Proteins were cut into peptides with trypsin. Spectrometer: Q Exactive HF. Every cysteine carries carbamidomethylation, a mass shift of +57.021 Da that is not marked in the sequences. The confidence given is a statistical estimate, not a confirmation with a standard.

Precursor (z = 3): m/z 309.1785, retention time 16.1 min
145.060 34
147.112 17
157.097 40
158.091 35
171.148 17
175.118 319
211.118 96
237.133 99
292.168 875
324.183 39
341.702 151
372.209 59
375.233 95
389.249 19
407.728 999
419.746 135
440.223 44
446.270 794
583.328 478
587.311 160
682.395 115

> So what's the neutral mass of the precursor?
924.514 Da, i.e. (m/z − 1.00728) × 3.

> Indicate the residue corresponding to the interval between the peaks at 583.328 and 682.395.
A residue mass of 99.068, that of valine (V), matches the observed gap of 99.067.

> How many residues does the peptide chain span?
9 residues.

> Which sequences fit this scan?
SGVVHGLTR (very high, 99%)

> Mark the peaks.
b2 (145.060) | int GV (157.097) | y1-NH3 (158.091) | y1 (175.118) | int VH (237.133) | y5²⁺ (292.168) | y6²⁺ (341.702) | y3 (389.249) | y8²⁺ (419.746) | y4 (446.270) | y5 (583.328) | y6 (682.395)